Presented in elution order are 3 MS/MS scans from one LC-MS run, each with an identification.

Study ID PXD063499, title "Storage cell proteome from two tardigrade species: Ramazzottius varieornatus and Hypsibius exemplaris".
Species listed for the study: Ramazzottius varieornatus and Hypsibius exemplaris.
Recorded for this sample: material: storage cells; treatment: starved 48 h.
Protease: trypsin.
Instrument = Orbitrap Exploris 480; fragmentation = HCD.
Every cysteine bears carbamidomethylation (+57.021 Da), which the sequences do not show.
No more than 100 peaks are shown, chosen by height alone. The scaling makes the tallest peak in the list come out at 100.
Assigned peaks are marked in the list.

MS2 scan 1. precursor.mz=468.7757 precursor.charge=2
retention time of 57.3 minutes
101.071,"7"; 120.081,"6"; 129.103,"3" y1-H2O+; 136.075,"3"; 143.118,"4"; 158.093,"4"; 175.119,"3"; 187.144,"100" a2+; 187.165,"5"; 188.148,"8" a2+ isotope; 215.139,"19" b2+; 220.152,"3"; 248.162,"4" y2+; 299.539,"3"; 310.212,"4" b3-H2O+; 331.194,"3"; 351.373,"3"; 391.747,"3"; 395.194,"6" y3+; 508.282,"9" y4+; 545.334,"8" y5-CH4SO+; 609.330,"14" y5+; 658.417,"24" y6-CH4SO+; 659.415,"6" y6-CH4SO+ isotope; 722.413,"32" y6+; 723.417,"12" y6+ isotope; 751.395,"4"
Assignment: TILTLM[Oxidation]TK (probable)
PTMs: oxidation on M6
Theoretical neutral mass: 935.5362 Da
Cleavages seen: 5 of 7
Protein match: ATP-citrate synthase (BV898_15436, A0A9X6NBJ2)
Neutral mass: 935.537 Da

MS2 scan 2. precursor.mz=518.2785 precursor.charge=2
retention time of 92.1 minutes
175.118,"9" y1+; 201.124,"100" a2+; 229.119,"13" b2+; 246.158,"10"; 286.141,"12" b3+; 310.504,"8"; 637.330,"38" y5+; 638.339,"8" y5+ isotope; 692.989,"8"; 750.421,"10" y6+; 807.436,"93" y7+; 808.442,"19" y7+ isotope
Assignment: DIGLGEYLR (probable)
PTMs: none
Theoretical neutral mass: 1034.5397 Da
Cleavages seen: 4 of 8
Protein match: ribose-5-phosphate isomerase (BV898_13795, A0A1W0W9N6)
Neutral mass: 1034.542 Da

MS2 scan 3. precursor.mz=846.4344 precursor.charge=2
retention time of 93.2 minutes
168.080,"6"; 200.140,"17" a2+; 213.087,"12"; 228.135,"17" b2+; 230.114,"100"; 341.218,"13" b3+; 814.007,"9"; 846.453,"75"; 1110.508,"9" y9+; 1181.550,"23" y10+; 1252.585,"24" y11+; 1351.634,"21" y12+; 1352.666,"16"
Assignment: NLIVAATNDDTFEIR (probable)
PTMs: none
Theoretical neutral mass: 1690.8526 Da
Cleavages seen: 5 of 14
Protein match: Importin-5 (BV898_17753, A0A9X6NIH5)
Neutral mass: 1690.854 Da